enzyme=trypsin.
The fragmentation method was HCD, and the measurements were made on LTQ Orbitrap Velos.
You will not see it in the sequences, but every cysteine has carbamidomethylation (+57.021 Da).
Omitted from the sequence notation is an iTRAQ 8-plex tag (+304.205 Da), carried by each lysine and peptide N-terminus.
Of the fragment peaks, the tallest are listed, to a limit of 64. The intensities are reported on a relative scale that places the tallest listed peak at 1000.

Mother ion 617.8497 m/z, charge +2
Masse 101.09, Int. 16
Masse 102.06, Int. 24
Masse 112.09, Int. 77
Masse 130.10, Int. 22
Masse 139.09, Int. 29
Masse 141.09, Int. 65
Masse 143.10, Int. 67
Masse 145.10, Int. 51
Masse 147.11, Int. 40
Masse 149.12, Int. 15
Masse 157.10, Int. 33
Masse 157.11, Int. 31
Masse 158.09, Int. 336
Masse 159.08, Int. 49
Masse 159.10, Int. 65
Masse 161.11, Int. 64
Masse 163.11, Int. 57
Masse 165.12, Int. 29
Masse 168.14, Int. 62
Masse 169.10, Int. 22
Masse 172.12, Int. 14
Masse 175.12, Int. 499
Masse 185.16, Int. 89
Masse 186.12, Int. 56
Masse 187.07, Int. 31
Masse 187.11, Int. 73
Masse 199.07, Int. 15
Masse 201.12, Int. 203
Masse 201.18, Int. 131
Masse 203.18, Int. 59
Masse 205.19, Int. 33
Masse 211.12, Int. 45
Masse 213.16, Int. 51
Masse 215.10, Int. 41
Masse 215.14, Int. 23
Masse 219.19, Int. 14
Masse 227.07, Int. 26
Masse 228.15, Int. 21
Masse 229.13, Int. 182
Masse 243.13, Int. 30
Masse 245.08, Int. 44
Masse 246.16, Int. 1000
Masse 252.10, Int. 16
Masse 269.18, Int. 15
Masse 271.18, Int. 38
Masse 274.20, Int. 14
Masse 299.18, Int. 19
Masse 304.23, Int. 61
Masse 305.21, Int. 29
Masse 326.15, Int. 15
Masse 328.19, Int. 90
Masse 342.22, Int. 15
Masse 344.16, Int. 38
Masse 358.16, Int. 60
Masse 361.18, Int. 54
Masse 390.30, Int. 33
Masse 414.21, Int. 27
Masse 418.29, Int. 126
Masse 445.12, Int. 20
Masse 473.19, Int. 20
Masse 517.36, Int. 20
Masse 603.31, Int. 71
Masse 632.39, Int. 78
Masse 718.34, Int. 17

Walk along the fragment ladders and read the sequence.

For precursor m/z 617.8497 and charge 2+: neutral mass 1233.685 Da.

Reading the y ions from the C-terminus, with water plus a proton (19.018) as the start:
y1 175.12: +156.10 = R
y2 246.16: +71.04 = A
y3 361.18: +115.02 = D
y5 603.31: +242.13 = possibly E + L/I (order not shown)
y6 718.34: +115.03 = D
How far from the last y ion to MH+? 516.35 = possibly L/I + V, after taking off the terminal +304.21 (order not shown)

b series, N-terminal residue first, counted from a proton (1.007):
b1 418.29: +417.28 = L/I with the terminal +304.21
b2 517.36: +99.07 = V
b3 632.39: +115.03 = D

Reading, N- to C-terminus: LVD[242.13 Da]DAR (unresolved stretches are given as masses). Mass does not tell L from I, so L stands for either.

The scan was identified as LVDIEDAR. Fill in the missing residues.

The gap of 242.13 is IE, calculated 242.127.
Total: 1233.687 Da calculated, 1233.685 Da from the precursor.

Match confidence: secure
Peak annotations:
* 102.06 = imm E
* 112.09 = imm R-17
* 157.11 = y1-18
* 158.09 = y1-17
* 159.08 = DA-28 internal
* 175.12 = y1
* 187.07 = DA internal
* 187.11 = VD-28 internal
* 215.10 = VD internal
* 215.14 = IE-28 internal
* 227.07 = ED-18 internal
* 228.15 = y2-18
* 229.13 = y2-17
* 243.13 = IE internal
* 245.08 = ED internal
* 246.16 = y2
* 305.21 = tag ion
* 328.19 = VDI internal
* 344.16 = y3-17
* 358.16 = DIE internal
* 361.18 = y3
* 390.30 = a1
* 418.29 = b1
* 473.19 = y4-17
* 517.36 = b2
* 603.31 = y5
* 632.39 = b3
* 718.34 = y6